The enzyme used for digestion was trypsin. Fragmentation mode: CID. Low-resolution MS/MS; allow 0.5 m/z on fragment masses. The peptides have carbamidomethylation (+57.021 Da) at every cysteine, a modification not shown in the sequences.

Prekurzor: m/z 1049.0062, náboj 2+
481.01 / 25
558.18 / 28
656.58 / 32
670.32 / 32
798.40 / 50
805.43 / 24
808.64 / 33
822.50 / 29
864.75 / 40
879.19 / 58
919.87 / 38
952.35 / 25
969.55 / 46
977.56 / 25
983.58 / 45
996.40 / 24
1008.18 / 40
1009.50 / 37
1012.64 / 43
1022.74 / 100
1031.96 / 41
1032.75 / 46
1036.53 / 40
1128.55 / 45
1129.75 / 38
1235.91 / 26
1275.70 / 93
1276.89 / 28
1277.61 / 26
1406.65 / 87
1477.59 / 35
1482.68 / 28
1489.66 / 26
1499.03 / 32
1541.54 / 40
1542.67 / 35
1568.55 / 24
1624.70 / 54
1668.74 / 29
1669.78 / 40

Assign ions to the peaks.
1275.70 y10 | 1406.65 y11 | 1624.70 y13 | 798.40 y6 | 969.55 b9 | 1128.55 y9 | 919.87 y15^2 | 1477.59 y12 | 670.32 y5 | 822.50 b8 | 1668.74 b15 | 1276.89 y10 iso1 | 952.35 b9-NH3 | 805.43 b8-NH3 | 996.40 y8-NH3

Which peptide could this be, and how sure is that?
ATSNVFAMFDQSQIQEFK[+6.0201], 99%

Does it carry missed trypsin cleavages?
Missed sites: 0.

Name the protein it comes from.
Myosin regulatory light chain 12B (Myl12b, Q3THE2), residues 18 to 35 (shared; other genes: 4).

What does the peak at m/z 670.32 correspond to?
The ion observed at m/z 670.32 is y5. It represents the last 5 residues (IQEFK), charge 1+.

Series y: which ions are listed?
y5, y6, y9, y10, y11, y12, y13 and y15.